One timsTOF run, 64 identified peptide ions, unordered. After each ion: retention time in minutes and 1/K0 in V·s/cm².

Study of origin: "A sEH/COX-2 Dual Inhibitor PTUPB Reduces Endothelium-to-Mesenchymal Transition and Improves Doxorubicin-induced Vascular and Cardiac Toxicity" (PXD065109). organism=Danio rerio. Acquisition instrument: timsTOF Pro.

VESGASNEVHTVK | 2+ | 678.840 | 19.9 min | 0.980
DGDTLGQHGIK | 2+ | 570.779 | 22.6 min | 0.864
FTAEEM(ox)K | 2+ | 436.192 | 18.4 min | 0.754
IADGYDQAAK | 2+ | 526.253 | 21.5 min | 0.817
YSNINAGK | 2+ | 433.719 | 18.2 min | 0.756
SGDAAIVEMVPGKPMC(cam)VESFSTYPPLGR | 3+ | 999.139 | 67.8 min | 1.027
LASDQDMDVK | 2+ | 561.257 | 23.8 min | 0.836
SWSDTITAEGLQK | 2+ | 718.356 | 63.7 min | 0.942
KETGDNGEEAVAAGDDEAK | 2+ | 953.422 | 60.8 min | 1.063
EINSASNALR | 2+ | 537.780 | 24.0 min | 0.842
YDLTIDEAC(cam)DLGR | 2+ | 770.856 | 64.4 min | 0.991
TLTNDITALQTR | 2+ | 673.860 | 66.7 min | 0.920
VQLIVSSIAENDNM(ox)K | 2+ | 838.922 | 66.8 min | 1.055
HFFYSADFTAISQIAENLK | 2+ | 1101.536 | 69.4 min | 1.258
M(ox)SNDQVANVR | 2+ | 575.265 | 20.4 min | 0.837
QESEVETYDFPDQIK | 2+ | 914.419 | 61.0 min | 1.055
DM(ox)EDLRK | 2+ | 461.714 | 15.1 min | 0.765
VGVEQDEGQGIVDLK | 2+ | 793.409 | 61.4 min | 0.999
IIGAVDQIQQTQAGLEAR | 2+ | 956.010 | 64.8 min | 1.113
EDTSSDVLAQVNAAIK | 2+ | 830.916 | 66.6 min | 1.040
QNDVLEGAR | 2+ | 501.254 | 23.8 min | 0.809
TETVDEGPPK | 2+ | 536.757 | 21.0 min | 0.809
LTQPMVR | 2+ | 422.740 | 25.3 min | 0.743
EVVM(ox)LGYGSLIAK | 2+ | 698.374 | 67.3 min | 0.962
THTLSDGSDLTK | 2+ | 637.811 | 22.8 min | 0.921
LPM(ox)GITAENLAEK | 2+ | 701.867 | 61.7 min | 0.953
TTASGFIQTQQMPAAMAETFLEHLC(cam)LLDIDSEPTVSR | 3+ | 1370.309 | 69.1 min | 1.165
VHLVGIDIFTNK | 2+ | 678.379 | 69.7 min | 0.955
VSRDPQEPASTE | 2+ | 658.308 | 19.7 min | 0.883
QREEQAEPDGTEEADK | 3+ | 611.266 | 18.3 min | 0.775
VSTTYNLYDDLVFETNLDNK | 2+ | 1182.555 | 67.3 min | 1.257
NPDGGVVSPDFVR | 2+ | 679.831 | 64.0 min | 0.915
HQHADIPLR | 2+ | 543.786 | 70.0 min | 0.839
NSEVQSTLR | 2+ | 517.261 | 22.2 min | 0.817
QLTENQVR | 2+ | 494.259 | 20.6 min | 0.813
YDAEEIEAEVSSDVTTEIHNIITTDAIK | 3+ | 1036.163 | 68.9 min | 1.040
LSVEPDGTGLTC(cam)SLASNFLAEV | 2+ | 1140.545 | 67.0 min | 1.236
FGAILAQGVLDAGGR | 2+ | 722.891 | 67.6 min | 0.975
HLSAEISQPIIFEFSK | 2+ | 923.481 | 68.6 min | 1.098
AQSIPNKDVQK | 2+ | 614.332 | 19.3 min | 0.892
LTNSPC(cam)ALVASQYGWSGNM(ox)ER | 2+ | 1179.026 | 65.1 min | 1.208
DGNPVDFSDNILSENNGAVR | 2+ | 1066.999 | 63.1 min | 1.146
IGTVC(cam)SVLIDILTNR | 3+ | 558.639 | 69.3 min | 0.821
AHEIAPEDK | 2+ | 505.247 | 17.8 min | 0.791
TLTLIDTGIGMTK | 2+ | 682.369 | 67.4 min | 0.935
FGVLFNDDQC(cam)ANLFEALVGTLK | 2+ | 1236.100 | 69.1 min | 1.294
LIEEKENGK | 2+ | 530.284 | 17.1 min | 0.823
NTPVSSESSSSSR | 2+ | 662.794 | 17.3 min | 0.896
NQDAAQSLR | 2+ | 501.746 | 19.5 min | 0.818
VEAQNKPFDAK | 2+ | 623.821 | 21.2 min | 0.903
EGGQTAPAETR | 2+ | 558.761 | 17.0 min | 0.837
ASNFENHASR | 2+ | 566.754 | 16.9 min | 0.829
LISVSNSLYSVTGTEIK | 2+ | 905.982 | 67.2 min | 1.079
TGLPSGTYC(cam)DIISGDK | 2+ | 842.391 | 62.8 min | 1.025
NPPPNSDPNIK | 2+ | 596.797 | 21.2 min | 0.855
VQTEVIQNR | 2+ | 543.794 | 23.4 min | 0.846
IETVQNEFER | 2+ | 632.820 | 58.9 min | 0.891
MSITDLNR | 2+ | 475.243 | 60.7 min | 0.794
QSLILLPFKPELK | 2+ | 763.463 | 69.7 min | 1.048
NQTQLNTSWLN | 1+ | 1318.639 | 58.2 min | 1.530
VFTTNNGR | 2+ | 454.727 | 19.4 min | 0.750
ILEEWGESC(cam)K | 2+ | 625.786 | 63.2 min | 0.924
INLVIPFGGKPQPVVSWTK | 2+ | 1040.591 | 68.9 min | 1.190
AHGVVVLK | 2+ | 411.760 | 24.5 min | 0.789